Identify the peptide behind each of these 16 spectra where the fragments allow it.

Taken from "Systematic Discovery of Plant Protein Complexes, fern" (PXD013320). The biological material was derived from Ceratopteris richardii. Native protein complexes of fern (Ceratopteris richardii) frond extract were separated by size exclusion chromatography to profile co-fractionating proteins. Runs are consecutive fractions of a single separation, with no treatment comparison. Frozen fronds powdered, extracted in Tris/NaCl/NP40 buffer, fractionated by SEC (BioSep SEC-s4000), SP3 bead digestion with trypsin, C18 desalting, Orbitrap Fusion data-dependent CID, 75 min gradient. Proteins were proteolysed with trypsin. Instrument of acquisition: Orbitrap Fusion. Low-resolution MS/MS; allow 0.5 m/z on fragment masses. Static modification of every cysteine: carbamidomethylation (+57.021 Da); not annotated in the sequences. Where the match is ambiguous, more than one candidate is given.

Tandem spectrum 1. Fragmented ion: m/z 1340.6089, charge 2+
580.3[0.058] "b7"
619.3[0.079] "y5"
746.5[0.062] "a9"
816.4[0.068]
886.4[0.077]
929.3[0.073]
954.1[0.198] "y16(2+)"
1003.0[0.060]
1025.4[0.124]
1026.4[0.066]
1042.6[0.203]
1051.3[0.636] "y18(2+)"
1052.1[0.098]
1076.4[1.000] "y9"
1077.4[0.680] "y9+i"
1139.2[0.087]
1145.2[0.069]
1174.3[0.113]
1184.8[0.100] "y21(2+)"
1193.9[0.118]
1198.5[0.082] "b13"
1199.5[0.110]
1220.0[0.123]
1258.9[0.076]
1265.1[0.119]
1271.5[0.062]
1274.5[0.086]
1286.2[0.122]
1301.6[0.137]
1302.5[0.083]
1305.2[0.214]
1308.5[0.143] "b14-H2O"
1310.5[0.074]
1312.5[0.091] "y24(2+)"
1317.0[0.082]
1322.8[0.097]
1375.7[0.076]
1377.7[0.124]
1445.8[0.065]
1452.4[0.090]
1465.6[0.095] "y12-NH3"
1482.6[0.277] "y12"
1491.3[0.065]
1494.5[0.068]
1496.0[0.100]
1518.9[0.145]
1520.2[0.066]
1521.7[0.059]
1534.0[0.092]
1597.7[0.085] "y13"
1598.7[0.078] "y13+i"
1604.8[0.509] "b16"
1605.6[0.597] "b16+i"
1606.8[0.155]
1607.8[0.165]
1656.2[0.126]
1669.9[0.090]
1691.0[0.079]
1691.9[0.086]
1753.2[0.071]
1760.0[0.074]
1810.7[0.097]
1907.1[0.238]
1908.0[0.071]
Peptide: GPASGPLPPPPDDQYDPSWSMNQAR (prob. 90%)
Mass error: +0.3 ppm; Backbone bonds with an ion: 8 of 24

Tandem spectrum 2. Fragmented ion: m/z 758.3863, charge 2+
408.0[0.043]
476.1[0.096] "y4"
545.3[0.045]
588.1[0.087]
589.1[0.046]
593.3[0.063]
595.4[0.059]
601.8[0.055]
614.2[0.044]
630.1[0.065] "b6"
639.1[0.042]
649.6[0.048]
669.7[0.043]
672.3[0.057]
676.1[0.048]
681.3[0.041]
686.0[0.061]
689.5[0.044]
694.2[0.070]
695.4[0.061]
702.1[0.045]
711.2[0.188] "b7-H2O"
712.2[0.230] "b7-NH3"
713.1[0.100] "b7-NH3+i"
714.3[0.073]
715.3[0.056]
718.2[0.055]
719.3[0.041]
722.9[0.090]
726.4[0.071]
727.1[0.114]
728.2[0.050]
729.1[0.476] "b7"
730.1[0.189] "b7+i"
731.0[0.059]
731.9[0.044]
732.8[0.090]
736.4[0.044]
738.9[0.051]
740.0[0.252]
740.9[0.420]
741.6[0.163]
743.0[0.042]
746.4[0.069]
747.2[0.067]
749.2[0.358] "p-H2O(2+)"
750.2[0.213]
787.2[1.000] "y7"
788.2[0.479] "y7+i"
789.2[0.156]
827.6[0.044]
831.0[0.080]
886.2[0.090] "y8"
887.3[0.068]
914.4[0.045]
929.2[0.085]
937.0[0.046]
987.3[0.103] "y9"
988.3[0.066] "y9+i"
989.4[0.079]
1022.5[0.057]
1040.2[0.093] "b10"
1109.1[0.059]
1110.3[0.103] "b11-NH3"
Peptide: GVDEQTVPDVSLTR (prob. 90%)
Mass error: +0.3 ppm; Backbone bonds with an ion: 4 of 13

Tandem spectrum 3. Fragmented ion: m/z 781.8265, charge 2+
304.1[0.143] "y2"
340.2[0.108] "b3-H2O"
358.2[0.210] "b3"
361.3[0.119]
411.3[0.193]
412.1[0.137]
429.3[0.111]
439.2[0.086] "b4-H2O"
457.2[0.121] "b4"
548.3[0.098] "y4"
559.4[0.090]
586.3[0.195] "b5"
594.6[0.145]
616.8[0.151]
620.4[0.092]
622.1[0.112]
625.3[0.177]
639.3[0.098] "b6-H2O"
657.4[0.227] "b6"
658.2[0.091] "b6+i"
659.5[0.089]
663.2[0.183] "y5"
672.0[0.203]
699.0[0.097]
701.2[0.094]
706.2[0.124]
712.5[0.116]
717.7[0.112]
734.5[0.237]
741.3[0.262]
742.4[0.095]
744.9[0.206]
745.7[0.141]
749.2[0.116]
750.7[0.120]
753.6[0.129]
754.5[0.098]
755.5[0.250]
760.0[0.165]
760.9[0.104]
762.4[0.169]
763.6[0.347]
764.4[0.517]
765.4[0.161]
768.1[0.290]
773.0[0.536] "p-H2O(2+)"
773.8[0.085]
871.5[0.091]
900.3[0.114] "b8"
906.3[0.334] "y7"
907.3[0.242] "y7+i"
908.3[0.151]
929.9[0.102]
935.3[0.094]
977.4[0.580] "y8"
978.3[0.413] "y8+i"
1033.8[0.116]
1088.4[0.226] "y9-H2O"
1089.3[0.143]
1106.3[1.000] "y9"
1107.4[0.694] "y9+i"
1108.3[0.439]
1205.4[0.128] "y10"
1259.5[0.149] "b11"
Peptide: EDLVEAENDEDER (prob. 99%)
Mass error: +0.3 ppm; Backbone bonds with an ion: 7 of 12

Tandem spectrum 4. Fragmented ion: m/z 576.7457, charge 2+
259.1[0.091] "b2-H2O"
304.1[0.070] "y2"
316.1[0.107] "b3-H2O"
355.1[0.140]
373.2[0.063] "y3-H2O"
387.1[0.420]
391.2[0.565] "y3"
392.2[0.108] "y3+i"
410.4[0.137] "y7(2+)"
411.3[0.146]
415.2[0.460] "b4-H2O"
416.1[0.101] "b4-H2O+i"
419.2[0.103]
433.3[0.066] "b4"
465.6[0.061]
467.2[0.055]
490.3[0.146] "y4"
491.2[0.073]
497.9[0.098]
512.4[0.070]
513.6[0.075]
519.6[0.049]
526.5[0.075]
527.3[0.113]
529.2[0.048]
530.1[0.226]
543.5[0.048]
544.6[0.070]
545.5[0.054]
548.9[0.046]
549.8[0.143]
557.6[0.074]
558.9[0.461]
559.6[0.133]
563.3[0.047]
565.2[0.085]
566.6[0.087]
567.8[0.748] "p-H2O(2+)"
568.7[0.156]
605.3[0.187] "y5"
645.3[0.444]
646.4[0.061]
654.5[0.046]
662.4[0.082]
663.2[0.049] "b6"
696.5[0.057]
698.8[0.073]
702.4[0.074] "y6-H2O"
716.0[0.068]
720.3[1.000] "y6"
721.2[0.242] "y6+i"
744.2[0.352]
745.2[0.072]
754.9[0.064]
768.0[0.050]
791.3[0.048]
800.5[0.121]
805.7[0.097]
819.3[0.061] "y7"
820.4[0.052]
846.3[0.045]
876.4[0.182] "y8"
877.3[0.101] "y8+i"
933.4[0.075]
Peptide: EM[+15.9949]GVDDVSER (prob. 99%)
Mass error: +0.3 ppm; Backbone bonds with an ion: 7 of 9

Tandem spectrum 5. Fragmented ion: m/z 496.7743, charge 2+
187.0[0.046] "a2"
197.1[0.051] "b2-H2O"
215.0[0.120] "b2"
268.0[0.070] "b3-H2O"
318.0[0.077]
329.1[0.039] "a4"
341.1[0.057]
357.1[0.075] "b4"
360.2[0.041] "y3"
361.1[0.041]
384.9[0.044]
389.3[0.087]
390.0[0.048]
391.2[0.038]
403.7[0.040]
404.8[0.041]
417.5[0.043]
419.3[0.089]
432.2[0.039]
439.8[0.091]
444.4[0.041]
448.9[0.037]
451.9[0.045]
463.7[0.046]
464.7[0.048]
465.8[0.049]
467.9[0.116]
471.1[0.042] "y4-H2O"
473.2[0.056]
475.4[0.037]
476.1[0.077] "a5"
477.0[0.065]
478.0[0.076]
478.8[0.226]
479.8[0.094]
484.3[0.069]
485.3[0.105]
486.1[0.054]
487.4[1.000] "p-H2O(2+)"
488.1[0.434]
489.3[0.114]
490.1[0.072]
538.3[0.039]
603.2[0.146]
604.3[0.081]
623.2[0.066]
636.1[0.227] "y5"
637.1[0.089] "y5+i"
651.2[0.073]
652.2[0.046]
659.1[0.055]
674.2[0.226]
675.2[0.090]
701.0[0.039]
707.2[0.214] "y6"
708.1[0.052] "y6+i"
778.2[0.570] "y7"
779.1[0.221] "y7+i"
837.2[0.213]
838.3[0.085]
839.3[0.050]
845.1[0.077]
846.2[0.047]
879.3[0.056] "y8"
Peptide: LTAAFENVK (prob. 99%)
Mass error: +0.2 ppm; Backbone bonds with an ion: 5 of 8

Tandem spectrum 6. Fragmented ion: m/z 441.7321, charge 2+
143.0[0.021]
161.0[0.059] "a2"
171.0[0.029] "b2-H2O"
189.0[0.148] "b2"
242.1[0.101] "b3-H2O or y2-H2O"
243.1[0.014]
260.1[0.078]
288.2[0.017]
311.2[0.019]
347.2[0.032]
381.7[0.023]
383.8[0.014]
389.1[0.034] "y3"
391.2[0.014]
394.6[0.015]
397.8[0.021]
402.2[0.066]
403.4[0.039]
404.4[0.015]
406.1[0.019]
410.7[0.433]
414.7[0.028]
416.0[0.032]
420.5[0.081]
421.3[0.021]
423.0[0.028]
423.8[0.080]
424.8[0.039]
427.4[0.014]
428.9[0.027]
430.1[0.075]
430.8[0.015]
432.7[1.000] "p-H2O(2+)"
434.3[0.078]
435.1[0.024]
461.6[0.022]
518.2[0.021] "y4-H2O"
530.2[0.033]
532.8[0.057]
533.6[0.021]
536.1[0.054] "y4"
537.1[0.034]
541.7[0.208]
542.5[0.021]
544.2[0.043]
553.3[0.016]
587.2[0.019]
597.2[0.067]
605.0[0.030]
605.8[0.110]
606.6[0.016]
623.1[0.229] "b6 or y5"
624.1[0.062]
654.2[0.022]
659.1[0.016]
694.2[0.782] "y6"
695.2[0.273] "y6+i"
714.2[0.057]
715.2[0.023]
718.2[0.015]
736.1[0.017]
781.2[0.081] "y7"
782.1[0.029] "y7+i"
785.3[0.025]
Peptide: TSASFEIK (prob. 99%)
Mass error: +0.2 ppm; Backbone bonds with an ion: 4 of 7

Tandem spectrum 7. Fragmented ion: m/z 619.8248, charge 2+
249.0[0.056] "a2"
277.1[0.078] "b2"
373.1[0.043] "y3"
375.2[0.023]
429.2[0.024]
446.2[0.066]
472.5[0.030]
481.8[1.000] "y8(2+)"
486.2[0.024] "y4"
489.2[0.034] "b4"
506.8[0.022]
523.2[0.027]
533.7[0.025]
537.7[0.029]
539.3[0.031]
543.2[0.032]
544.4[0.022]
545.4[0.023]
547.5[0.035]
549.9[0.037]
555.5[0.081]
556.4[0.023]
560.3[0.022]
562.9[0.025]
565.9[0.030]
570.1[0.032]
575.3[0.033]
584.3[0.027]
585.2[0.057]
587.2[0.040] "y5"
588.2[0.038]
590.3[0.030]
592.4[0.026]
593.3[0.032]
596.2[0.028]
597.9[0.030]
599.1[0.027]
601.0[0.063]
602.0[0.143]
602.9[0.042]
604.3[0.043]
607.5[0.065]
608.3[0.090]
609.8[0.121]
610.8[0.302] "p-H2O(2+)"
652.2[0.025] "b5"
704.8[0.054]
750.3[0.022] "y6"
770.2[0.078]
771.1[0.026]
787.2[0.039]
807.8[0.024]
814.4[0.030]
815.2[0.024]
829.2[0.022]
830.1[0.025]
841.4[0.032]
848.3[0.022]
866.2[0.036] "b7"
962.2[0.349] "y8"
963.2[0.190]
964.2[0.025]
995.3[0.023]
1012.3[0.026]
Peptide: LYPDYTLPTR (prob. 99%)
Mass error: +0.6 ppm; Backbone bonds with an ion: 5 of 9

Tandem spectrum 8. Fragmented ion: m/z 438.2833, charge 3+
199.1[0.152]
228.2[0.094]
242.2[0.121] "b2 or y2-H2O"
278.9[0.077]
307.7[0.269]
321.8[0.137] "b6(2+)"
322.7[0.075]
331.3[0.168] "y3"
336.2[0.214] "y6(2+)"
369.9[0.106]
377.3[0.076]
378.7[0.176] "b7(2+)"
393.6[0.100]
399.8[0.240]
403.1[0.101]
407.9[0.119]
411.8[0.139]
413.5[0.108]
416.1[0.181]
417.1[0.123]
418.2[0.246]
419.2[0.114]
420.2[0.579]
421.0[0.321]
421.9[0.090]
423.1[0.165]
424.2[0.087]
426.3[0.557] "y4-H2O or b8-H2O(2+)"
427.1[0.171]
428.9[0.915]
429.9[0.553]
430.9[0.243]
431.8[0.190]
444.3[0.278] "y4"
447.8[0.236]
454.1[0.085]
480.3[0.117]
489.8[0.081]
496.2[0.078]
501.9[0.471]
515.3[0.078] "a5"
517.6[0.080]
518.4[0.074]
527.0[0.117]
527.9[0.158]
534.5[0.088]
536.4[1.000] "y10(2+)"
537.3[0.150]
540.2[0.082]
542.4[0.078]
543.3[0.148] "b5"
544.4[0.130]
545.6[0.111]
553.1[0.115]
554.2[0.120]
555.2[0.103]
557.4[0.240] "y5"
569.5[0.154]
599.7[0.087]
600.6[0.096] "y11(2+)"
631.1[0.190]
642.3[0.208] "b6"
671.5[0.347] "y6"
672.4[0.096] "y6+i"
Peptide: LKPFGVNILAIK (prob. 99%)
Mass error: +0.2 ppm; Backbone bonds with an ion: 7 of 11

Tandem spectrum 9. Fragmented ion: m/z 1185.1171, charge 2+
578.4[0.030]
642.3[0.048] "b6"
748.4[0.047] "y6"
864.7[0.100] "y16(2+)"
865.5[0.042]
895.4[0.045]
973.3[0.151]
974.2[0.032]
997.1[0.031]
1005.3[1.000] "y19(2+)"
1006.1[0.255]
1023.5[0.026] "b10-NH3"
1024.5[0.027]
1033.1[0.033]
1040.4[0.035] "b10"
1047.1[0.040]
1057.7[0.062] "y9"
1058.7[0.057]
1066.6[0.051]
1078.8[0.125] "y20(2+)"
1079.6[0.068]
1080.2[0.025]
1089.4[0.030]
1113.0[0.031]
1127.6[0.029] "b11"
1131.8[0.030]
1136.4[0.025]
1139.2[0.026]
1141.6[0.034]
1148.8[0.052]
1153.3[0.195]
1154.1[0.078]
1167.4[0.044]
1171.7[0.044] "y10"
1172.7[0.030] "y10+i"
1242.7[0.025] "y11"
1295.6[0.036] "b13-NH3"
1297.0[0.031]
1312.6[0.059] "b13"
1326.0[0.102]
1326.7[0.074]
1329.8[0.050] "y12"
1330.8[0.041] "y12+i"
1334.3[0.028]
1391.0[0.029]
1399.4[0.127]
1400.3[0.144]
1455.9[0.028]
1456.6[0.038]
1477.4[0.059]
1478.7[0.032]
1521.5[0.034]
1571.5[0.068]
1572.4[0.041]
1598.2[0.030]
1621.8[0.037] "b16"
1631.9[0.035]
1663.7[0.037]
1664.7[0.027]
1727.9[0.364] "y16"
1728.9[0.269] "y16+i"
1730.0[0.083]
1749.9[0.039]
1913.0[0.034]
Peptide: VNM[+15.9949]PPSPPGFSANPVIM[+15.9949]LLDLK (prob. 90%)
Mass error: +1.1 ppm; Backbone bonds with an ion: 8 of 21

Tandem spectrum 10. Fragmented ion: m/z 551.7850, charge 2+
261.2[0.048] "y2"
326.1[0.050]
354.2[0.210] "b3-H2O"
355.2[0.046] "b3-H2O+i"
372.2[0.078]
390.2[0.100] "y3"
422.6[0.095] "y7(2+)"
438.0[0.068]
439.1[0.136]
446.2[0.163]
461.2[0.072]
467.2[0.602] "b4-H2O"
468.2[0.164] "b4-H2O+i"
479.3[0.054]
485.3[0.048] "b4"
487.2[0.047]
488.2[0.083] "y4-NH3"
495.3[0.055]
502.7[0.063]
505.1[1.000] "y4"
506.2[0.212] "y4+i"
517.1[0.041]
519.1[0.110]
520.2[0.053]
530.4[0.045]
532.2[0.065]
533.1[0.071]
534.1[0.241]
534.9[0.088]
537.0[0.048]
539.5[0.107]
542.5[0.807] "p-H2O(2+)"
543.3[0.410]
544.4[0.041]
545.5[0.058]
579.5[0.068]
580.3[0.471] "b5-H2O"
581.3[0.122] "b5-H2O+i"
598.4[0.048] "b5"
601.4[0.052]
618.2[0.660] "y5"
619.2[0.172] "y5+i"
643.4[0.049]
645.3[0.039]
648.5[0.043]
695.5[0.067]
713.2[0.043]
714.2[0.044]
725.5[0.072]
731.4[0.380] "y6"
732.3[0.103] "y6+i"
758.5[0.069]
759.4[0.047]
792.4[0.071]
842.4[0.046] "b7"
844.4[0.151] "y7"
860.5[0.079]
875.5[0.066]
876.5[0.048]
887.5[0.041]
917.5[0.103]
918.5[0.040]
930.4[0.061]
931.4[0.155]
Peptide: EEILLDENK (prob. 99%)
Mass error: +0.1 ppm; Backbone bonds with an ion: 6 of 8

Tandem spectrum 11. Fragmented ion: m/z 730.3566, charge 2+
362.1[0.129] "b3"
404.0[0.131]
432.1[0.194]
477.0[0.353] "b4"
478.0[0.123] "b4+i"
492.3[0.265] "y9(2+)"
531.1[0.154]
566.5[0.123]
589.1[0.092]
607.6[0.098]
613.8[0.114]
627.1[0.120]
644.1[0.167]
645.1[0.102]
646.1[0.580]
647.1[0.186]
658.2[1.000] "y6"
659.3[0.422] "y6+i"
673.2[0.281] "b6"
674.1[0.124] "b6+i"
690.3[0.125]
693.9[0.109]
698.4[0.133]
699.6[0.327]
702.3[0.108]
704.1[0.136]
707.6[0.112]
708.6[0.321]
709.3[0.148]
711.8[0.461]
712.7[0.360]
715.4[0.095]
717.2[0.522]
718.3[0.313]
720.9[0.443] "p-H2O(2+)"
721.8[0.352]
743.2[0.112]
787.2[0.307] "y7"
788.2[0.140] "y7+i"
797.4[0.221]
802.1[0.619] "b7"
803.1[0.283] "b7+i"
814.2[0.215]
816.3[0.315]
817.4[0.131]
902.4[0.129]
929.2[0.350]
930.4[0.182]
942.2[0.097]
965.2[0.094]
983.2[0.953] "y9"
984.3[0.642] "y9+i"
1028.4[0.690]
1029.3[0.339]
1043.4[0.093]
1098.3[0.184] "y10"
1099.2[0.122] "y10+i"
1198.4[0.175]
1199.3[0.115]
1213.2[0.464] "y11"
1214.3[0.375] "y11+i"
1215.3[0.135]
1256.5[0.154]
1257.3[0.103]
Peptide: FVDDPVEPTGLDR (prob. 90%)
Mass error: -0.3 ppm; Backbone bonds with an ion: 5 of 12

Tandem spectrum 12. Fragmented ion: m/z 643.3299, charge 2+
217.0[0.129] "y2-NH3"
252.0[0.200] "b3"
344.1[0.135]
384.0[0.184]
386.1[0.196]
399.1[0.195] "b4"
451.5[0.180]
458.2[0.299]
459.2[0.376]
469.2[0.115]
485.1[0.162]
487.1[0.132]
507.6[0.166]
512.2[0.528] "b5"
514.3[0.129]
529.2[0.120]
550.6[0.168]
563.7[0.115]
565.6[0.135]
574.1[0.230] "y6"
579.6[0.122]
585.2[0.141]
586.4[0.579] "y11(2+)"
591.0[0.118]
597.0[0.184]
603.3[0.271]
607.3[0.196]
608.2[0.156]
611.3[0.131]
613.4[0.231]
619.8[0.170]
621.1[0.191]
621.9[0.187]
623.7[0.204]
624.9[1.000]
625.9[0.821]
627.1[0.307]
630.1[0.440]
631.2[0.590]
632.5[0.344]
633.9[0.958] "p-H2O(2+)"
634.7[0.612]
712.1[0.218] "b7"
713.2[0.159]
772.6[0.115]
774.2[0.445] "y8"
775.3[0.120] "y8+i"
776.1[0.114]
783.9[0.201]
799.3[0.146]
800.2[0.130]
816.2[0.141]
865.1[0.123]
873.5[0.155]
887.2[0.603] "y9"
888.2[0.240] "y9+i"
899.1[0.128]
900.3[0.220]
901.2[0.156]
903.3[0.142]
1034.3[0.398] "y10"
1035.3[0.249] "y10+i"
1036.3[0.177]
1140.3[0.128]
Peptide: GGHFLEAPVSGSK (prob. 90%)
Mass error: -0.8 ppm; Backbone bonds with an ion: 5 of 12

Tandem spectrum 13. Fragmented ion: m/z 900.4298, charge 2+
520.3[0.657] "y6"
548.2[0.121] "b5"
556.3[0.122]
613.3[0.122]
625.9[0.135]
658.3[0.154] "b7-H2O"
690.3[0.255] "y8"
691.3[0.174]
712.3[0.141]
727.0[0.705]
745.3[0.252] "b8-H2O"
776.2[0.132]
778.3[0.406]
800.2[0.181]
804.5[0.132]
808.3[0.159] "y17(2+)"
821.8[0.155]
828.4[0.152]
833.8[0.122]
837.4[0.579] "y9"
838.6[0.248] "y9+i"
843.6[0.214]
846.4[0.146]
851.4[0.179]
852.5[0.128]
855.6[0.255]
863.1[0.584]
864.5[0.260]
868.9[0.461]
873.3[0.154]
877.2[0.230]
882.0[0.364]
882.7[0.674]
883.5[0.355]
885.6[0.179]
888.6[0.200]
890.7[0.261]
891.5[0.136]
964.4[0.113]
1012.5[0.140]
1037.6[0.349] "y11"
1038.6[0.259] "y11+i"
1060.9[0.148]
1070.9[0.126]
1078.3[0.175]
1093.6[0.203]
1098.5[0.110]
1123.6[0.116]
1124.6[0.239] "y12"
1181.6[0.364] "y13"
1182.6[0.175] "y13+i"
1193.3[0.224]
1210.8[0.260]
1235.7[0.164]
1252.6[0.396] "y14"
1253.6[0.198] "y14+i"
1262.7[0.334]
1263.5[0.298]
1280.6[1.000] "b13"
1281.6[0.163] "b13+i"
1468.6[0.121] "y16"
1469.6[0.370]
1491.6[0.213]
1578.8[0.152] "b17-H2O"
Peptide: AIM[+15.9949]TDAGSSLM[+15.9949]GIGTASGK (prob. 99%)
Mass error: +0.5 ppm; Backbone bonds with an ion: 9 of 18

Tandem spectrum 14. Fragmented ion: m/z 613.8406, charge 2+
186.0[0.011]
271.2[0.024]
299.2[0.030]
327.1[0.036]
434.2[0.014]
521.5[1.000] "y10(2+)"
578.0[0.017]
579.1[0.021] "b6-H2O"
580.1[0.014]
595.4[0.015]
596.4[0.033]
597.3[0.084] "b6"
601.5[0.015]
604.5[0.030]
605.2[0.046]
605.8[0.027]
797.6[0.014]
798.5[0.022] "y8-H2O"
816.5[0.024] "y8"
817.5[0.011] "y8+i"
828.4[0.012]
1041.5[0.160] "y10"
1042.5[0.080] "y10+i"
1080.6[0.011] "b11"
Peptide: GQPQGELSVALK (prob. 55%) / GQPQGEVSIALK (prob. 35%)
Different peptides fit this precursor.

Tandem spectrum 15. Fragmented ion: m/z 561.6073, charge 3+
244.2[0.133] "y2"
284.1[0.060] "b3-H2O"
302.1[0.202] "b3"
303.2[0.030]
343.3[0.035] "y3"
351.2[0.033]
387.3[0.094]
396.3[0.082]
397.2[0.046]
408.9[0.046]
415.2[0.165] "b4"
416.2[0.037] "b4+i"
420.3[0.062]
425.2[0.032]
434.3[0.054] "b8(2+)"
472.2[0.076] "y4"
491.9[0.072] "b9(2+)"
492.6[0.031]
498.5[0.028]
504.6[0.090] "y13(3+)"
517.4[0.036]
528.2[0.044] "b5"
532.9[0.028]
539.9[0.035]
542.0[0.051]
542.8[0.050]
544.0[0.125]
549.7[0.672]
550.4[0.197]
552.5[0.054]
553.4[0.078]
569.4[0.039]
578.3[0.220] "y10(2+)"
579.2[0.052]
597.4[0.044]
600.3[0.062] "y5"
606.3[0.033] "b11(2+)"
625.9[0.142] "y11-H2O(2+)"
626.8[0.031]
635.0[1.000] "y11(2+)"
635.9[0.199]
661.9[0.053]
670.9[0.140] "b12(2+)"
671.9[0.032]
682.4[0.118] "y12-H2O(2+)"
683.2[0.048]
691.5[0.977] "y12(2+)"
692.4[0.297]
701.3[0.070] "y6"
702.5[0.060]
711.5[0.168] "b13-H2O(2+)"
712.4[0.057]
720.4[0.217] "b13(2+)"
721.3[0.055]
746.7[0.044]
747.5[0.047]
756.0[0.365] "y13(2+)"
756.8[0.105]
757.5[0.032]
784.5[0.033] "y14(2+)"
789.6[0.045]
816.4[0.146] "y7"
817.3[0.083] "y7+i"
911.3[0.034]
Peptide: DGEIIHAMDTQEVPK (prob. 99%)
Mass error: +1.1 ppm; Backbone bonds with an ion: 11 of 14

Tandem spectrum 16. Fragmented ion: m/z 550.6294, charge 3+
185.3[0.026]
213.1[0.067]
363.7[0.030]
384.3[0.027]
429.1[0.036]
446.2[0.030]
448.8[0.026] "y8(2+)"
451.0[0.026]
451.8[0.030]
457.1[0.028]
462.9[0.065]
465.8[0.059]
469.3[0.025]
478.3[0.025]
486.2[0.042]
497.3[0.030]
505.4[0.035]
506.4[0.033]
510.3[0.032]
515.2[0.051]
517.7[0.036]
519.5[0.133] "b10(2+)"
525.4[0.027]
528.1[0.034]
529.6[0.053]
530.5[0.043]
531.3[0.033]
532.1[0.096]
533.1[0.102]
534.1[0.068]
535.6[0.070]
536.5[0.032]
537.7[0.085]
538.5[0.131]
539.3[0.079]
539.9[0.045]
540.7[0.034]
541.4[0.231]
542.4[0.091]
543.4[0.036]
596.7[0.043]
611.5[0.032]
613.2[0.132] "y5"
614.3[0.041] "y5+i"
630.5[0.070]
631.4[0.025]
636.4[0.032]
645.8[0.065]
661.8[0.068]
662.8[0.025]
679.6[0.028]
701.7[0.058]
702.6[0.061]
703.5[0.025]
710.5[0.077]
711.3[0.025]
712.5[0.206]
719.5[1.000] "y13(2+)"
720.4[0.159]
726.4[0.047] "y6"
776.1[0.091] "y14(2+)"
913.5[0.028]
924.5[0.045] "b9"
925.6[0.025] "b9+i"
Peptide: VLFVHTGGLLGMYDK (prob. 99%)
Mass error: +1.0 ppm; Backbone bonds with an ion: 5 of 14